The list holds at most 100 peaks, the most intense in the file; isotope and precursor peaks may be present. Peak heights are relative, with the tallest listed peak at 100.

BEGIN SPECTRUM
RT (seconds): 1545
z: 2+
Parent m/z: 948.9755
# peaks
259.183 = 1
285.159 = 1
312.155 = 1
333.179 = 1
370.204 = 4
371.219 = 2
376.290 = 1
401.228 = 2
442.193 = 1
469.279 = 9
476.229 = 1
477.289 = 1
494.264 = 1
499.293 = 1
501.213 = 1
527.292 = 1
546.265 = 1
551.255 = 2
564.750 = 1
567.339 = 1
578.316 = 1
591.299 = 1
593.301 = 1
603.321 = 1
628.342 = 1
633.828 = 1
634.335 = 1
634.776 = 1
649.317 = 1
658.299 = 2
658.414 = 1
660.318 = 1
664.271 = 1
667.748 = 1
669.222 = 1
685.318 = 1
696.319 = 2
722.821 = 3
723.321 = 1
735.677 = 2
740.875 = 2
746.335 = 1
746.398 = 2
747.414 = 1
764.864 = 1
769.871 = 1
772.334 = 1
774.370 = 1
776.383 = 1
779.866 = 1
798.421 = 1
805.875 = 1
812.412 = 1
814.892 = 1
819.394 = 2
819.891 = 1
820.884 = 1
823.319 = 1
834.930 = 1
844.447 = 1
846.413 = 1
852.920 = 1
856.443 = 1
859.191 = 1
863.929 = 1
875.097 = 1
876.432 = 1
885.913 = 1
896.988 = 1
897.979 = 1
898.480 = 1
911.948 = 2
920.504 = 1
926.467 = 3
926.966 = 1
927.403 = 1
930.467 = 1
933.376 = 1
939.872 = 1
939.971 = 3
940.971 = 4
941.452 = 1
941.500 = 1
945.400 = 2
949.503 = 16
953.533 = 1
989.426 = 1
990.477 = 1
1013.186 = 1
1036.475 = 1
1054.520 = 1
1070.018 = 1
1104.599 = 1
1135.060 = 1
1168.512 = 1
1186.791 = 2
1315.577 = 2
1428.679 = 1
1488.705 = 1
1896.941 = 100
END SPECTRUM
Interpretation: (cam)-LAQVIFDKNDSDFEAK 40%; or anything else 60%
Neutral mass: 1895.936 Da
Assignments:
1896.94: precursor
469.28: b4
370.20: b3
939.97: precursor-H2O++
1315.58: y11
819.39: y14-H2O++
696.32: y6
658.30: y11++
863.93: y15++
494.26: y4
819.89: y14-H2O++ M+1
1168.51: y10
844.45: b7
1428.68: y12
1036.48: y9-NH3

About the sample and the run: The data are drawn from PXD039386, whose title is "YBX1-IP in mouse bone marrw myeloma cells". This sample is of Mus musculus origin. The sample: material: bone marrow myeloma cells; treatment: immunoprecipitation with anti-YBX1 antibody; extract: YBX1 immunoprecipitate, in-gel trypsin digest. Proteins were proteolysed with trypsin. Instrument = Q Exactive HF; fragmentation = CID.